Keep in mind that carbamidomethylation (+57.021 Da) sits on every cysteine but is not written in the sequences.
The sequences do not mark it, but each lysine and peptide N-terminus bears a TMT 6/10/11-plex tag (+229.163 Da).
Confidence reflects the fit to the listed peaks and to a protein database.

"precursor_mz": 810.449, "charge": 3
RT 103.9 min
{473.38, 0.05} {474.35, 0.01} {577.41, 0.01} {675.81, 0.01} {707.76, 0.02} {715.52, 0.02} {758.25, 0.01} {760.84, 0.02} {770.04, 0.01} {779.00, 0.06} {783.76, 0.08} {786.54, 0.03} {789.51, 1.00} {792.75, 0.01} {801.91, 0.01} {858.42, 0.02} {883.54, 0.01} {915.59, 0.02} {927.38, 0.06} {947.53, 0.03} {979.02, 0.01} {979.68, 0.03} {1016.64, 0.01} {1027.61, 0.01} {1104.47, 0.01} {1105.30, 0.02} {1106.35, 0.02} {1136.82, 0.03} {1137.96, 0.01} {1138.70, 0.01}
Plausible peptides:
1) M(ox)AEMRPPLIETSINQPK - more likely than not, 80%
2) MAEM(ox)RPPLIETSINQPK - less likely, 15%
Too few site-determining ions to place the modification firmly.
Source protein: Erbin (ERBIN, Q96RT1)
Annotated peaks, assuming the first:
473.38  y2
474.35  y2 M+1
783.76  y12 2+
915.59  y6
927.38  y14 2+

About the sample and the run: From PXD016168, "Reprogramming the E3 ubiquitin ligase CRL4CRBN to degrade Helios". The biological source of the sample is Homo sapiens. Experimental condition: run type: fraction series; strain: Jurkat; material: cells; health: T-cell acute lymphoblastic leukemia cell line; time: 4 hours; tmt channels: vehicle (DMSO) x3, ALV1 1 µM, ALV2 1 µM; fraction: 14. Protein digestion was performed with trypsin. Instrument: Orbitrap Fusion Lumos, CID. Fragment masses are of low resolution, good to about 0.5 m/z.